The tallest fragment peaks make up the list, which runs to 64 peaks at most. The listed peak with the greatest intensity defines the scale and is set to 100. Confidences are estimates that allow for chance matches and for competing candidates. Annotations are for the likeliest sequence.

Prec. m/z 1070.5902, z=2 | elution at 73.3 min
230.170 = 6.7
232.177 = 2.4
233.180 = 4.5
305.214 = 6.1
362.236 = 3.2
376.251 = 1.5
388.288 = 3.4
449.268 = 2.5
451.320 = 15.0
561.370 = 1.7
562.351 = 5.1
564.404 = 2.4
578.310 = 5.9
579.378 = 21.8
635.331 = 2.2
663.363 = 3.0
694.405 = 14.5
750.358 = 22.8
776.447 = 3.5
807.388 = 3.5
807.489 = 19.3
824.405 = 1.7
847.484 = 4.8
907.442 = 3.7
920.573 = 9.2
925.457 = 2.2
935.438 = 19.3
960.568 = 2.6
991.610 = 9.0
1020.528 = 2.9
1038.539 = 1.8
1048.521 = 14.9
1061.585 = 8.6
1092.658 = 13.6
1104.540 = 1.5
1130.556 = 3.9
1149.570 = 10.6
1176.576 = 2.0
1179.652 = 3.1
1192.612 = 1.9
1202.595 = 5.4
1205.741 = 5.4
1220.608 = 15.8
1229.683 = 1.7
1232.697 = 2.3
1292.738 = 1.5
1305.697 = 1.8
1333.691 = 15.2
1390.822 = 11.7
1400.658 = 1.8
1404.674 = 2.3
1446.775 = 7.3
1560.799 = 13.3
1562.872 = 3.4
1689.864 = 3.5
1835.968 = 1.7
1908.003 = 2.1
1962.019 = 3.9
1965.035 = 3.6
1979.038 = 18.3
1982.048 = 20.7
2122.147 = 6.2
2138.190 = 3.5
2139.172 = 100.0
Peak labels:
451.320  y1 +K[+304.2071]
579.378  y2 +Q
694.405  y3 +D
807.489  y4 +L
920.573  y5 +I
991.610  y6 +A
1092.658  y7 +T
1205.741  y8 +I
1390.822  y10 +GQ
1562.872  y12 +GD
362.236  b1 +[+304.2071]-G
449.268  b2 +S
578.310  b3 +E
635.331  b4 +G
750.358  b5 +D
935.438  b7 +GQ
1048.521  b8 +I
1149.570  b9 +T
1220.608  b10 +A
1333.691  b11 +I
1446.775  b12 +L
1689.864  b14 +DQ
561.370  y2-H2O
562.351  y2-NH3
1202.595  b10-H2O
907.442  a7
1020.528  a8
1192.612  a10
1305.697  a11
1061.585  prec-H2O²⁺
305.214  intact tag
Rank 1: [+304.2071]-GSEGDGQITAILDQK[+304.2071]
Confidence in the match: secure, 99%
Modified residues: a TMTpro tag on the N-terminus and a TMTpro tag on K15
Calculated monoisotopic mass: 2139.1669 Da
Precursor error: -0.5 ppm
Matched intensity: 54%
Bonds covered: 13 of 14
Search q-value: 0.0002
Protein match: Protein RUFY3 (Rufy3, Q5FVJ0)
Residues: 250-264
Species: Rattus norvegicus

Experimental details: This one is from Rattus norvegicus. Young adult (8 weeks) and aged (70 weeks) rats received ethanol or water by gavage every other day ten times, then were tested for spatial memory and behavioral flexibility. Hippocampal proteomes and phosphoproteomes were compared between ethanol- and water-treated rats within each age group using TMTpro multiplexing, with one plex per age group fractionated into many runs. Experimental condition: material: hippocampus; time: aged (70 weeks old at start); tmt mix: ethanol gavage and water gavage rats; fraction: 20. Digestion: trypsin. Run on Q Exactive HF.